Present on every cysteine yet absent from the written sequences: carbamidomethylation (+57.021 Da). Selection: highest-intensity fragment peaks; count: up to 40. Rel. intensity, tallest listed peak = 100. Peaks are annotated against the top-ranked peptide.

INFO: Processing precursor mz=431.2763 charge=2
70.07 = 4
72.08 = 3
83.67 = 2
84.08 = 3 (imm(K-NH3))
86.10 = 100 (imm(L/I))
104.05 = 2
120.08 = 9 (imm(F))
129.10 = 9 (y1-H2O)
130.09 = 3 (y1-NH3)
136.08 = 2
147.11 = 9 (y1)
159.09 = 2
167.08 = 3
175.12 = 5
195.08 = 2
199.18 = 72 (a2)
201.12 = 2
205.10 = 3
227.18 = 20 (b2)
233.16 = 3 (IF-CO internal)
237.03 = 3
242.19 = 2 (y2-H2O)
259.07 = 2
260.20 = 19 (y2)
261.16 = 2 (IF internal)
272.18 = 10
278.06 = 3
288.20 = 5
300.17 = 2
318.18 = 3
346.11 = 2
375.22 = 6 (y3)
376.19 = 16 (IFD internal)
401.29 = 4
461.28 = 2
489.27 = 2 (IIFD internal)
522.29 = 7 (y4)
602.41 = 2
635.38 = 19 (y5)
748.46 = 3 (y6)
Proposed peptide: LIIFDIK
Probability correct: 0.70
Next best: ILLFDLK (confidence 0.30)
These differ only by I and L, which have the same mass.
Observed mass: 860.538 Da

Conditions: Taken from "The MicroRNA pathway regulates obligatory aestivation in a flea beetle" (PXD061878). The sample was prepared from Psylliodes chrysocephalus. Experimental condition: material: whole body, adult females (pool of 4). The peptides result from digestion with trypsin. Precursors were fragmented using HCD; instrument: Q Exactive.